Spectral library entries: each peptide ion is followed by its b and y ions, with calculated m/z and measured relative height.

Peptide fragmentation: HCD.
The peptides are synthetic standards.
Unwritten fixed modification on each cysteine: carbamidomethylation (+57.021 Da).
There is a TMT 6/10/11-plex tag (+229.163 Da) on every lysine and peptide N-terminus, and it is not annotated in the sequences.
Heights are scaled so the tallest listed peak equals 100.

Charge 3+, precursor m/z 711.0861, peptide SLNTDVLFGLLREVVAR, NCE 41
175.119 50 y1
246.156 6 y2
317.202 20 b1
345.224 5 y3
365.222 1 y6^2
421.764 2 y7^2
430.286 14 b2
444.293 13 y4
478.306 1 y8^2
506.817 3 y9^2
544.329 21 b3
573.336 12 y5
580.351 5 y10^2
636.893 3 y11^2
645.377 9 b4
686.427 29 y12^2
743.941 2 y13^2
760.404 100 b5
779.961 4 b12^2
794.464 2 y14^2
844.483 5 b13^2
851.486 4 y15^2
859.472 30 b6
894.017 3 b14^2
908.028 3 y16^2
943.551 3 b15^2
972.556 13 b7
979.070 4 b16^2
1012.626 2 y9
1119.625 2 b8
1159.695 2 y10
1176.646 4 b9
1272.779 2 y11
1289.730 1 b10

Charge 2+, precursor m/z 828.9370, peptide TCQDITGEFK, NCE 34
331.218 26 b1
376.276 35 y1
491.249 16 b2
523.344 44 y2
619.307 14 b3
652.387 8 y3
709.408 32 y4
734.334 100 b4
810.456 43 y5
847.418 28 b5
923.540 42 y6
948.466 18 b6
1005.487 7 b7
1038.567 16 y7
1134.530 25 b8
1166.625 8 y8
1281.598 12 b9
1326.656 13 y9

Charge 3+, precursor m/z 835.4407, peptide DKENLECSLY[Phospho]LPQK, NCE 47
301.197 9 y3^2
345.197 28 b1
351.731 5 b2^2
376.276 93 y1
416.252 17 b3^2
473.274 58 b4^2
504.334 35 y2
529.816 18 b5^2
594.337 49 b6^2
601.387 100 y3
674.353 34 b7^2
702.455 5 b2
714.471 11 y4
717.869 15 b8^2
774.411 4 b9^2
831.498 5 b3
945.541 14 b4
1058.625 5 b5
1187.667 9 b6
1347.698 4 b7

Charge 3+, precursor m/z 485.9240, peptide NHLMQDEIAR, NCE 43
175.119 33 y1
241.140 18 b2^2
246.156 8 y2
297.682 5 b3^2
344.213 73 b1
359.240 11 y3
481.272 100 b2
484.745 2 b6^2
488.283 23 y4
594.356 9 b3
603.310 12 y5
725.397 2 b4
731.368 10 y6
862.409 10 y7
975.493 1 y8

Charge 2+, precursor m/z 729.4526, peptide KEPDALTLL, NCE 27
245.186 6 y2
346.234 3 y3
464.779 49 b4^2
500.297 10 b5^2
556.839 38 b6^2
587.428 2 b1
607.363 83 b7^2
663.905 100 b8^2
716.471 8 b2
742.435 3 y7
928.550 2 b4
999.588 2 b5
1112.672 6 b6
1213.719 2 b7

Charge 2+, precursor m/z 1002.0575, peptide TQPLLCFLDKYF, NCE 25
331.218 17 b1
459.276 83 b2
669.413 17 b4
686.407 100 y3
782.497 33 b5
801.434 17 y4
837.986 50 b10^2
914.518 8 y5
919.518 75 b11^2
942.528 8 b6
1061.587 17 y6
1089.596 8 b7
1202.681 8 b8
1221.618 25 y7
1317.707 83 b9
1334.702 17 y8
1544.839 50 y10

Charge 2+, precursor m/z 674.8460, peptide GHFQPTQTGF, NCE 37
166.086 14 y1
223.108 9 y2
287.192 6 b1
324.155 5 y3
398.719 3 b5^2
424.251 48 b2
449.243 5 b6^2
513.272 2 b7^2
571.319 62 b3
650.314 4 y6
699.378 100 b4
796.430 3 b5
897.478 7 b6
1025.537 2 b7

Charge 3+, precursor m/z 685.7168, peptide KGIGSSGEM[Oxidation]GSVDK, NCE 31
294.218 5 b1^2
322.728 5 b2^2
376.276 89 y1
379.270 26 b3^2
407.781 11 b4^2
441.234 11 y6^2
451.297 16 b5^2
491.303 58 y2
494.813 26 b6^2
523.324 16 b7^2
587.428 5 b1
587.845 100 b8^2
590.371 42 y3
661.363 53 b9^2
677.403 26 y4
689.874 21 b10^2
733.390 37 b11^2
734.425 74 y5
782.924 21 b12^2
840.437 58 b13^2
881.460 21 y6
988.619 11 b6
1045.641 11 b7
1067.524 5 y8
1174.683 16 b8
1298.610 11 y11

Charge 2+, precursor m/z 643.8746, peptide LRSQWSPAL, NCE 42
132.102 17 y1
203.139 41 y2
300.192 100 y3
343.254 22 b1
357.727 60 b4^2
387.224 13 y4
450.766 35 b5^2
494.282 81 b6^2
499.355 15 b2
542.809 34 b7^2
578.327 19 b8^2
586.387 25 b3
714.446 27 b4
900.525 12 b5
944.495 4 y8
987.557 20 b6
1084.610 2 b7
1155.647 2 b8

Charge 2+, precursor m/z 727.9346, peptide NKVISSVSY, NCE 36
182.081 10 y1
269.113 13 y2
344.213 4 b1
457.315 34 b4^2
500.831 51 b5^2
544.347 100 b6^2
593.882 39 b7^2
637.398 30 b8^2
701.471 8 b2
800.539 14 b3
913.624 11 b4
1000.656 9 b5
1087.688 13 b6
1111.656 4 y8
1186.756 4 b7

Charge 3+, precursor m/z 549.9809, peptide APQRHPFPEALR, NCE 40
175.119 100 y1
288.203 5 y2
293.171 7 y5^2
301.207 45 b1
341.714 29 b4^2
359.240 22 y3
398.260 3 b2
410.243 16 b5^2
415.232 2 y7^2
458.769 6 b6^2
483.761 3 y8^2
488.283 5 y4
526.319 15 b3
532.304 30 b7^2
561.812 2 y9^2
580.830 4 b8^2
585.336 54 y5
645.351 38 b9^2
674.368 18 y11^2
680.870 16 b10^2
682.420 9 b4
732.404 16 y6
737.412 10 b11^2
819.479 4 b5
829.457 81 y7
966.516 22 y8
1063.600 3 b7
1289.695 4 b9

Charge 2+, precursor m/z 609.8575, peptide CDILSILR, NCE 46
175.119 72 y1
288.203 9 y2
390.201 12 b1
401.287 5 y3
488.319 7 y4
505.228 100 b2
601.403 6 y5
618.312 57 b3
714.487 28 y6
731.396 35 b4
818.428 29 b5
829.514 6 y7
931.512 1 b6

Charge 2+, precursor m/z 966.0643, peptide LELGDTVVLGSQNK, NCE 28
343.254 27 b1
376.276 17 y1
472.297 39 b2
490.319 16 y2
585.381 25 b3
618.377 9 y3
642.402 9 b4
705.409 11 y4
757.429 66 b5
762.431 44 y5
858.477 14 b6
875.515 37 y6
957.545 100 b7
974.583 28 y7
1056.614 27 b8
1073.652 7 y8
1169.698 19 b9
1174.699 38 y9
1226.719 5 b10
1289.726 5 y10
1313.751 3 b11
1346.748 15 y11
1441.810 3 b12
1459.832 11 y12
1555.853 2 b13
1588.874 7 y13

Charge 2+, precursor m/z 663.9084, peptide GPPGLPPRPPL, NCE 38
132.102 1 y1
229.155 43 y2
287.192 73 b1
326.207 85 y3
338.711 7 y6^2
384.244 16 b2
472.290 5 y9^2
482.309 3 y4
501.308 75 b8^2
520.816 26 y10^2
538.319 34 b4
549.835 7 b9^2
579.361 6 y5
598.361 2 b10^2
651.403 100 b5
676.414 59 y6
748.456 3 b6
789.498 4 y7
846.520 14 y8
943.572 21 y9
1001.609 5 b8
1040.625 28 y10
1098.662 12 b9